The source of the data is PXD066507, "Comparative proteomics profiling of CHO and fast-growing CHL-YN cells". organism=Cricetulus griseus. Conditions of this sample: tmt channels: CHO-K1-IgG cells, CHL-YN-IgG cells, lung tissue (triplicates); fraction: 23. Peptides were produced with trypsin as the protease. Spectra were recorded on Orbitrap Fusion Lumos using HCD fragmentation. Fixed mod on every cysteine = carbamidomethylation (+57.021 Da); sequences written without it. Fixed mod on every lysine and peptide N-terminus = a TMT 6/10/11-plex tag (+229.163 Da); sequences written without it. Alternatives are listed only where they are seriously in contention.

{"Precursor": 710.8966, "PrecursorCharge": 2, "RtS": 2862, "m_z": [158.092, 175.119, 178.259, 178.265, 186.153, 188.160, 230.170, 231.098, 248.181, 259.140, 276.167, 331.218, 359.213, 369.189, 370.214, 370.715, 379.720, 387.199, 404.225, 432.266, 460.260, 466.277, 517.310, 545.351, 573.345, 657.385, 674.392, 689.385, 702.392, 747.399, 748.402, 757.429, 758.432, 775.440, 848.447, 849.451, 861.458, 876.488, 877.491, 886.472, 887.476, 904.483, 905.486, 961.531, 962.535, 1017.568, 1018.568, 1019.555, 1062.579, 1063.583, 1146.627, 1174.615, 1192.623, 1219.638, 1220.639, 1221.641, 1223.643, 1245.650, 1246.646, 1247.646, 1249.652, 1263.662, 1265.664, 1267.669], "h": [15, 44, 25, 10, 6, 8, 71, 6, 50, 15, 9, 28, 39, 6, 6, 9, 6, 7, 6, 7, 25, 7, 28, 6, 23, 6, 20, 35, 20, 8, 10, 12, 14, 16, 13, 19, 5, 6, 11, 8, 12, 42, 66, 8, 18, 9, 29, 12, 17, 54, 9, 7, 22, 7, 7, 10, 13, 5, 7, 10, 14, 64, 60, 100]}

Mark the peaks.
y1 +R: 175.119
y2 +T: 276.167
y3 +Q: 404.225
y4 +L: 517.310
y6 +TE: 747.399
y7 +T: 848.447
y8 +L: 961.531
y9 +T: 1062.579
b1 +E: 359.213
b2 +T: 460.260
b3 +L: 573.345
b4 +T: 674.392
b5 +T: 775.440
b6 +E: 904.483
b7 +L: 1017.568
y1-NH3: 158.092
y2-NH3: 259.140
y3-NH3: 387.199
b5-H2O: 757.429
b6-H2O: 886.472
a1: 331.218
a2: 432.266
a3: 545.351
a6: 876.488
cleaved tag: 230.170

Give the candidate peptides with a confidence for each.
ETLTTELQTR
Confidence: 99%